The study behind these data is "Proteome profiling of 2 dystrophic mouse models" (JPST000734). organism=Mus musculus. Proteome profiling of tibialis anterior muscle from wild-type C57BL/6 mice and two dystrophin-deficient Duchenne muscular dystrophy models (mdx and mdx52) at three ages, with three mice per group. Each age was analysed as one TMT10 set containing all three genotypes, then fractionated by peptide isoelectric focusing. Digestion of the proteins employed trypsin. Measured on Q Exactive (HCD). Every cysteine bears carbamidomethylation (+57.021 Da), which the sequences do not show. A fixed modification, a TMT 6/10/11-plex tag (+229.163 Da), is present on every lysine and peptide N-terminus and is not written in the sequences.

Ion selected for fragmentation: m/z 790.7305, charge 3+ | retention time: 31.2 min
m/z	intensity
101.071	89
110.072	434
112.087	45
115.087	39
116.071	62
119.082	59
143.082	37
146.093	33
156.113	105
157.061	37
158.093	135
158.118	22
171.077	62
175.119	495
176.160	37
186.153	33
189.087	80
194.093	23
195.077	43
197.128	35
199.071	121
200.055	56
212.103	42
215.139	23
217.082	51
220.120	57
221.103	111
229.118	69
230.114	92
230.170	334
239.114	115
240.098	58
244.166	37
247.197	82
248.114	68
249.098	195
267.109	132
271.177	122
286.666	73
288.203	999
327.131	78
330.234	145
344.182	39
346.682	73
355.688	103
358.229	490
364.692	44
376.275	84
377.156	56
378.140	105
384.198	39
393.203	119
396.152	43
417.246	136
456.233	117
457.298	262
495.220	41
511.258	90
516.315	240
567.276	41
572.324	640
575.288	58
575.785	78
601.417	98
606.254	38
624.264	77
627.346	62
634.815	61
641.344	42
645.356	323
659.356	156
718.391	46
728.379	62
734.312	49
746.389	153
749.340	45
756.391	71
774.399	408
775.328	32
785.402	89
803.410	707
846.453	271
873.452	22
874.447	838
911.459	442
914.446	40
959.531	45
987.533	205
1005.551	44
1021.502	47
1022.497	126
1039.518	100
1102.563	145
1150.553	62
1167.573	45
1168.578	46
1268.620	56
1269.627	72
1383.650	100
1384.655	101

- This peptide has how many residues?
  19 residues in total.

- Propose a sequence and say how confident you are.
  QVDSSGAIDTQQHEEVELR, 0.99

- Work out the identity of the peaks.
  175.119 -> y1 | 288.203 -> y2 | 417.246 -> y3 | 516.315 -> y4 | 645.356 -> y5 | 774.399 -> y6 | 911.459 -> y7 | 456.233 -> y7 2+ | 1039.518 -> y8 | 1167.573 -> y9 | 1268.620 -> y10 | 634.815 -> y10 2+ | 1383.650 -> y11 | 358.229 -> b1 | 457.298 -> b2 | 572.324 -> b3 | 659.356 -> b4 | 746.389 -> b5 | 803.410 -> b6 | 874.447 -> b7 | 987.533 -> b8 | 1102.563 -> b9 | 158.093 -> y1-NH3 | 271.177 -> y2-NH3 | 627.346 -> y5-H2O | 756.391 -> y6-H2O | 1021.502 -> y8-H2O | 1022.497 -> y8-NH3 | 511.258 -> y8-H2O 2+ | 1150.553 -> y9-NH3 | 575.288 -> y9-H2O 2+ | 641.344 -> b4-H2O | 728.379 -> b5-H2O | 785.402 -> b6-H2O | 330.234 -> a1 | 718.391 -> a5 | 846.453 -> a7 | 959.531 -> a8 | 189.087 -> int DT-CO | 199.071 -> int DT-H2O | 212.103 -> int TQ-H2O | 217.082 -> int DT | 229.118 -> int ID | 230.114 -> int TQ | 239.114 -> int HE-CO | 249.098 -> int HE-H2O | 267.109 -> int HE | 378.140 -> int HEE-H2O | 396.152 -> int HEE | 495.220 -> int HEEV | 101.071 -> imm(Q) | 110.072 -> imm(H) | 112.087 -> imm(R-NH3) | 230.170 -> tag ion | 575.785 -> y9-H2O 2+ 13C | 1168.578 -> y9 13C | 1269.627 -> y10 13C | 1384.655 -> y11 13C

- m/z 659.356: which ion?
  The signal at m/z 659.356 corresponds to b4, namely the first 4 residues (QVDS), charge 1+.

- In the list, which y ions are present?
  y1, y2, y3, y4, y5, y6, y7, y8, y9, y10 and y11.

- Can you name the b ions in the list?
  b1, b2, b3, b4, b5, b6, b7, b8 and b9.